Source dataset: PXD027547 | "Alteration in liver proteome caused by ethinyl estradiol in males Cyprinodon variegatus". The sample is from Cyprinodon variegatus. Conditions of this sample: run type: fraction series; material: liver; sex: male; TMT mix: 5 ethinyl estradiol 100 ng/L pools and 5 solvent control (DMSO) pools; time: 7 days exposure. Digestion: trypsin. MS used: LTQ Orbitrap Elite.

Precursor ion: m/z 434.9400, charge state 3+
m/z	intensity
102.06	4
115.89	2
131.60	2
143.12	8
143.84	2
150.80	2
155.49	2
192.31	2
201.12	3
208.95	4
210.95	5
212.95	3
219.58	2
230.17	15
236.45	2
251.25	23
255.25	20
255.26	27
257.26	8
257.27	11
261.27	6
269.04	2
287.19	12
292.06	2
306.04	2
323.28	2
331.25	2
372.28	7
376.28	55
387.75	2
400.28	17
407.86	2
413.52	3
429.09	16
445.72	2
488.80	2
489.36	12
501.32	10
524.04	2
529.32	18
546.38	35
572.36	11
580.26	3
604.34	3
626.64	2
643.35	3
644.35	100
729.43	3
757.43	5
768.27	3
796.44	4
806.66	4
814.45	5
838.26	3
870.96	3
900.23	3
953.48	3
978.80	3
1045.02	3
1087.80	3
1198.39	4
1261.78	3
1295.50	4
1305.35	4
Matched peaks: 376.28 y1 +K[TMT6plex] | 489.36 y2 +L | 546.38 y3 +G | 387.75 y5++ +DL | 287.19 b1 +[TMT6plex]-G | 400.28 b2 +L | 529.32 b3 +E | 644.35 b4 +D | 757.43 b5 +L | 814.45 b6 +G | 796.44 b6-H2O | 372.28 a2 | 501.32 a3 | 729.43 a5 | 102.06 imm E | 230.17 tag ion
Rank 1: [TMT6plex]-GLEDLGLK[TMT6plex]
Confidence: 0.99
Calculated mass: 1301.7960 Da
Share of listed intensity explained: 56%
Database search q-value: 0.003
Protein: Alanine--glyoxylate aminotransferase (A0A3Q2FHK7)
Residues: 338-345
Protein's organism: Cyprinodon variegatus
Order not fixed by the main ion series: none